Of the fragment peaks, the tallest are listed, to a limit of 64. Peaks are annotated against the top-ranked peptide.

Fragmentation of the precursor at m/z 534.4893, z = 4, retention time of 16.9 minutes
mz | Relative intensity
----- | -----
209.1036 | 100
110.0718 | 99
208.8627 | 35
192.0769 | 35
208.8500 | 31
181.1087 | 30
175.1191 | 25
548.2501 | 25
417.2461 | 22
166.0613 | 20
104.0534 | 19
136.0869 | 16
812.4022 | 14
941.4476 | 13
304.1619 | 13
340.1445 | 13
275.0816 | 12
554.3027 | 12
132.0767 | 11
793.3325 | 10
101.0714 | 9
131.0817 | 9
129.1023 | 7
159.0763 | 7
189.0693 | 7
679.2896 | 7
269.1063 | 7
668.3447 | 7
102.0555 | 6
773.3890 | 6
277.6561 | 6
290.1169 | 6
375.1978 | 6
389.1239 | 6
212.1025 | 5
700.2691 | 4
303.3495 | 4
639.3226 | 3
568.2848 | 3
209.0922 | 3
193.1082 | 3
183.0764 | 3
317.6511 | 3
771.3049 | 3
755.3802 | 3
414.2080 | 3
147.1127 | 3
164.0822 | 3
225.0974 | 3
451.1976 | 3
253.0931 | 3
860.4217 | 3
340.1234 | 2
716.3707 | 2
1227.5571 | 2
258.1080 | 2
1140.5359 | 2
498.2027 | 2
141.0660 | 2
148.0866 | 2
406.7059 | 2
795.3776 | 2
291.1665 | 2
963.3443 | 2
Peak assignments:
* 175.1191 = y1 +R
* 304.1619 = y2 +E
* 417.2461 = y3 +L
* 554.3027 = y4 +H
* 277.6561 = y4++
* 668.3447 = y5 +N
* 755.3802 = y6 +S
* 812.4022 = y7 +G
* 406.7059 = y7++
* 941.4476 = y8 +E
* 1140.5359 = y10 +AQ
* 1227.5571 = y11 +S
* 209.1036 = b2 +AH
* 340.1445 = b3 +M
* 771.3049 = b8
* 498.2027 = b10++ +HS
* 795.3776 = y7-NH3
* 181.1087 = a2
* 131.0817 = internal GT-CO
* 141.0660 = internal GT-H2O
* 159.0763 = internal GT
* 189.0693 = internal MG
* 225.0974 = internal HS
* 253.0931 = internal DH
* 258.1080 = internal QE
* 269.1063 = internal HM
* 290.1169 = internal MGT
* 340.1234 = internal SDH
* 101.0714 = imm. Q
* 102.0555 = imm. E
* 104.0534 = imm. M
* 110.0718 = imm. H
Top candidate: AHMGTASDHSAQEGSNHLER
Probability: 0.99
Modifications: none; Molecular formula: C84H131N31O33S; Monoisotopic mass: 2133.9246 Da; Precursor error: +1.6 ppm; Bond coverage: 13 of 19; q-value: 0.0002; Observed mass: 2133.928 Da; Order not shown by the fragments: A1-H2, G4-D8, A11-Q12

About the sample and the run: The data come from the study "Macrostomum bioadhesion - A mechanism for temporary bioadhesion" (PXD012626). This sample is of Macrostomum lignano origin. The sample: strain: DV1; material: tail tissue; extract: deglycosylated. Digest: trypsin. For these measurements the instrument was Q Exactive and fragmentation was done by HCD.